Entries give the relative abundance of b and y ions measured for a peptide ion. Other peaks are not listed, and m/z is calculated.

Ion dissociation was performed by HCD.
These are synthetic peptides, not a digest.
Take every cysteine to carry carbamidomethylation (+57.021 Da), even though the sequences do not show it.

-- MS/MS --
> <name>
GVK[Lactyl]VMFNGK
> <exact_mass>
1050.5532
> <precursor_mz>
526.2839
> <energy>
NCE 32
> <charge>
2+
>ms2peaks
905.455 7.62 <b8+>
895.471 61.08 <y7+>
695.354 99.66 <y6+>
596.286 76.46 <y5+>
465.246 41.80 <y4+>
456.282 11.23 <b4+>
453.231 6.03 <b8++>
448.239 74.17 <y7++>
424.720 6.87 <b7++>
357.213 100.00 <b3+>
318.177 10.72 <y3+>
233.126 6.20 <y4++>
204.134 48.93 <y2+>
157.097 66.55 <b2+>
147.113 60.01 <y1+>

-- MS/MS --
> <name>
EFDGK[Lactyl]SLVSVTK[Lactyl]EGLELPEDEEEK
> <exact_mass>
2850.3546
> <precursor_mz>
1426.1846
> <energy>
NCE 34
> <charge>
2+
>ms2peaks
1903.902 5.69 <y16+>
1717.801 9.84 <y14+>
1416.638 8.48 <y12+>
1288.610 12.41 <b22++>
1287.595 14.56 <y11+>
1230.574 4.83 <y10+>
1117.490 10.10 <y9+>
988.447 24.23 <y8+>
948.467 2.92 <b8+>
875.363 100.00 <y7+>
849.399 3.23 <b7+>
778.310 5.64 <y6+>
736.315 4.17 <b6+>
649.283 15.20 <b5+>
649.268 15.20 <y5+>
534.241 10.47 <y4+>
405.198 4.84 <y3+>
277.118 3.17 <b2+>
276.155 5.87 <y2+>

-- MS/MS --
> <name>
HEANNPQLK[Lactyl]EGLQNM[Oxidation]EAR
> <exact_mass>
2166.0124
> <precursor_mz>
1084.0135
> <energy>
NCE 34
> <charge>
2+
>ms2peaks
1829.881 11.55 <y15+>
1601.795 37.84 <y13+>
1376.684 11.87 <y11+>
1263.600 21.48 <y10+>
1104.543 9.38 <b9+>
1063.484 15.93 <y9+>
934.441 14.29 <y8+>
904.427 19.86 <b8+>
791.343 12.70 <b7+>
764.336 10.84 <y6+>
636.277 12.54 <y5+>
566.232 54.88 <b5+>
452.189 24.02 <b4+>
338.146 15.95 <b3+>
267.109 100.00 <b2+>
246.156 12.87 <y2+>
175.119 19.67 <y1+>

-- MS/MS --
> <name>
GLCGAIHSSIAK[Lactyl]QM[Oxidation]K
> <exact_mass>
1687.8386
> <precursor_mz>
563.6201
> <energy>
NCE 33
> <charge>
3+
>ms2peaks
1117.567 49.98 <y9+>
980.508 100.00 <y8+>
893.476 40.53 <y7+>
883.409 18.10 <b9+>
806.444 16.55 <y6+>
709.345 11.78 <b7+>
693.360 63.38 <y5+>
679.858 84.67 <y12++>
651.348 9.89 <y11++>
622.323 37.94 <y4+>
615.829 27.51 <y10++>
559.287 45.92 <y9++>
459.202 20.94 <b5+>
422.207 13.60 <y3+>
403.726 4.49 <y6++>
388.165 28.03 <b4+>
347.184 6.35 <y5++>
294.148 48.12 <y2+>
171.113 74.56 <b2+>
147.113 22.49 <y1+>

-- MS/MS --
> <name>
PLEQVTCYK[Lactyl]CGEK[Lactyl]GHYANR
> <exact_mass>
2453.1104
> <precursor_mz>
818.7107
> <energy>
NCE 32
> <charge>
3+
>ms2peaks
1351.602 1.76 <b10+>
1103.523 31.42 <y9+>
1083.485 9.08 <b17++>
1046.501 6.88 <y8+>
991.455 4.38 <b8+>
917.459 42.33 <y7+>
717.343 83.84 <y6+>
668.361 14.84 <b6+>
660.321 23.43 <y5+>
567.314 87.21 <b5+>
552.265 15.32 <y9++>
523.754 14.17 <y8++>
523.262 40.21 <y4+>
468.245 90.58 <b4+>
459.233 11.41 <y7++>
360.199 50.59 <y3+>
359.175 25.90 <y6++>
340.187 68.36 <b3+>
330.664 8.13 <y5++>
289.162 38.40 <y2+>
262.135 56.30 <y4++>
211.144 100.00 <b2+>
175.119 56.59 <y1+>

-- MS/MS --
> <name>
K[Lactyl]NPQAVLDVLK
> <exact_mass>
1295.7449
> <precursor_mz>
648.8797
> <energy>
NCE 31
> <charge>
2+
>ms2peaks
982.593 100.00 <y9+>
938.494 2.62 <b8+>
885.540 4.32 <y8+>
823.467 0.59 <b7+>
757.482 31.64 <y7+>
710.383 3.47 <b6+>
686.445 16.54 <y6+>
611.315 1.75 <b5+>
587.376 13.44 <y5+>
548.822 6.44 <y10++>
491.800 56.01 <y9++>
474.292 9.74 <y4+>
359.265 7.81 <y3+>
315.166 84.28 <b2+>
306.161 3.96 <b5++>
260.197 14.61 <y2+>
147.113 31.74 <y1+>

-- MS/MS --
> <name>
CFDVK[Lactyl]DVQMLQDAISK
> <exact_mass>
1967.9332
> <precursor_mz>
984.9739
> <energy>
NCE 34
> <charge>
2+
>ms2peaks
1661.841 24.17 <y14+>
1546.815 16.56 <y13+>
1447.746 85.06 <y12+>
1247.630 95.90 <y11+>
1132.603 33.84 <y10+>
1033.535 49.34 <y9+>
905.476 44.78 <y8+>
774.436 65.23 <y7+>
661.352 51.37 <y6+>
533.293 60.84 <y5+>
418.266 68.36 <y4+>
347.229 29.98 <y3+>
234.145 100.00 <y2+>
147.113 50.98 <y1+>

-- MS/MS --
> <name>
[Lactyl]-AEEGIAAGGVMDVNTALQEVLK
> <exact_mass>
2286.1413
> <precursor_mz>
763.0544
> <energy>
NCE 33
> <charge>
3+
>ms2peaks
1229.674 39.53 <y11+>
1114.647 22.06 <y10+>
1015.578 100.00 <y9+>
901.535 41.16 <y8+>
800.488 33.84 <y7+>
730.395 1.11 <y13++>
729.451 33.98 <y6+>
616.366 23.11 <y5+>
572.256 1.31 <b5+>
508.293 1.22 <y9++>
488.308 17.87 <y4+>
359.265 12.65 <y3+>
260.197 20.28 <y2+>
147.113 14.73 <y1+>

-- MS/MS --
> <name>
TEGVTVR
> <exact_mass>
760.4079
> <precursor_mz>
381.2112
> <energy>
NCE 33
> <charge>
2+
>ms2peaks
531.325 2.72 <y5+>
474.303 4.14 <y4+>
375.235 9.44 <y3+>
274.187 2.74 <y2+>
175.119 100.00 <y1+>

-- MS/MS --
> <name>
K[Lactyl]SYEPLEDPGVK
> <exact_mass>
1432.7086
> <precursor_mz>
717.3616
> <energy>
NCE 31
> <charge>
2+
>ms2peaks
1287.610 0.30 <b11+>
1233.600 10.90 <y11+>
1188.542 0.25 <b10+>
1146.568 19.24 <y10+>
1034.468 1.13 <b8+>
983.504 11.82 <y9+>
919.441 1.14 <b7+>
854.462 65.77 <y8+>
790.398 0.65 <b6+>
757.409 2.72 <y7+>
677.314 0.66 <b5+>
644.325 4.77 <y6+>
617.304 0.13 <y11++>
580.261 13.13 <b4+>
515.282 10.83 <y5+>
492.256 0.07 <y9++>
451.219 38.35 <b3+>
427.735 4.21 <y8++>
400.255 100.00 <y4+>
379.208 0.15 <y7++>
303.203 3.35 <y3+>
288.155 33.52 <b2+>
246.181 2.60 <y2+>
147.113 5.39 <y1+>

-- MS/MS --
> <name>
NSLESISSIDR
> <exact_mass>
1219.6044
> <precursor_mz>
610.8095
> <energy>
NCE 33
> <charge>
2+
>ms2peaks
1106.569 4.49 <y10+>
1019.537 43.46 <y9+>
906.453 100.00 <y8+>
777.410 90.04 <y7+>
690.378 31.35 <y6+>
577.294 66.16 <y5+>
531.241 1.59 <b5+>
490.262 12.98 <y4+>
444.209 5.03 <b4+>
403.230 3.18 <y3+>
315.166 34.35 <b3+>
290.146 4.90 <y2+>
202.082 30.54 <b2+>
175.119 35.96 <y1+>